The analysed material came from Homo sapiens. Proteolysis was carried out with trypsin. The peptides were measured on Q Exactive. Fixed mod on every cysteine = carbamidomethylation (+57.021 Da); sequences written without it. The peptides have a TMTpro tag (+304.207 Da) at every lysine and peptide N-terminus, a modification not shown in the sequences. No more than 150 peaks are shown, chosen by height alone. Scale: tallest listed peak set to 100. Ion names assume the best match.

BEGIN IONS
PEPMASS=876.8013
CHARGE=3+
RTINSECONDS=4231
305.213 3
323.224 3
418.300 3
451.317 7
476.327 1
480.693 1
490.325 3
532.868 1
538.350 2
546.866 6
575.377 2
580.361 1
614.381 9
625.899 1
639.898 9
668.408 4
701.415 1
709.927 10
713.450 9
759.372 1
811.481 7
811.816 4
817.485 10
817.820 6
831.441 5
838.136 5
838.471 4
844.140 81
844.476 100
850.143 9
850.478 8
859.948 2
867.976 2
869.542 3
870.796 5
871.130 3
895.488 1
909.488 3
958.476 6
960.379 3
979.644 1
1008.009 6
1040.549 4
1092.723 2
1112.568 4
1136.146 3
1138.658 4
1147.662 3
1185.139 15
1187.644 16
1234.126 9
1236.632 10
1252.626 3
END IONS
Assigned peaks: 305.213 intact tag | 418.300 b1 | 451.317 y1 | 490.325 b3^2 | 538.350 b4-17^2 | 546.866 b4^2 | 575.377 b5^2 | 614.381 y2 | 639.898 b6^2 | 668.408 b7^2 | 709.927 b8-98^2 | 713.450 y3 | 831.441 b9-98^2 | 844.140 precursor-98^3 | 844.476 precursor-98^3+i | 859.948 b10-98^2 | 869.542 y5 | 870.796 precursor-18^3 | 871.130 precursor-18^3+i | 909.488 b11-98^2 | 958.476 b11^2 | 979.644 b3 | 1008.009 b12^2 | 1040.549 b13-98^2 | 1092.723 b4 | 1112.568 y6 | 1252.626 y8-98
ID: IEKIGEGT[Phospho]Y[Phospho]GVVYK, probability 99%
Modifications: phosphorylation on T8 and phosphorylation on Y9
Elemental formula: C96[13C]21H191N19[15N]6O37P2
Calculated monoisotopic mass: 2627.3835 Da
Precursor mass error: -0.5 ppm
Intensity explained: 70%
Backbone bonds with an ion: 11 of 13
Protein match: Cyclin-dependent kinase 1 (CDK1, P06493)
Organism: Homo sapiens
Neutral mass: 2627.382 Da